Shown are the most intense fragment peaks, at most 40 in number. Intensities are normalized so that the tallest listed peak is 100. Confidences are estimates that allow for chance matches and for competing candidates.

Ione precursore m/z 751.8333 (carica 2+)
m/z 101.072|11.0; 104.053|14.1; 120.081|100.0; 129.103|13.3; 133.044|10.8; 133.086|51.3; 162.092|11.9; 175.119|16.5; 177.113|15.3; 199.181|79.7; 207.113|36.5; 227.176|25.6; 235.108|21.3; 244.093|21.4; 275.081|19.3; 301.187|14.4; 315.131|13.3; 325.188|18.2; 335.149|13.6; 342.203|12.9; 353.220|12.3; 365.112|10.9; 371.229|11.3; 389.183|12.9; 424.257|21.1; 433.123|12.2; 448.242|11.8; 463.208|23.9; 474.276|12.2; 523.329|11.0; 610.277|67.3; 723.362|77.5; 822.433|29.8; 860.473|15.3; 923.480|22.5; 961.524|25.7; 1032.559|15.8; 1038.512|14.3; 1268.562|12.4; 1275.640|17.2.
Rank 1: FSDDDTVIFQC(+57.02)R
Confidence: secure
Calculated monoisotopic mass: 1501.6507 Da
Precursor error: +0.9 ppm
Neutral mass: 1501.652 Da
Ions assigned:
y1	175.119
y2	335.149
y3	463.208
y4	610.277
y5	723.362
y6	822.433
y7	923.480
y8	1038.512
y10	1268.562
b2	235.108
a2	207.113
int SDDD	433.123
imm Q	101.072
imm F	120.081
imm C(cam)	133.044

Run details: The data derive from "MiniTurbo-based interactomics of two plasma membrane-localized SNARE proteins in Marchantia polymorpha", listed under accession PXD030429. The sample was prepared from Marchantia polymorpha. Digestion enzyme: trypsin. Fragmentation by HCD; spectra measured on Q Exactive.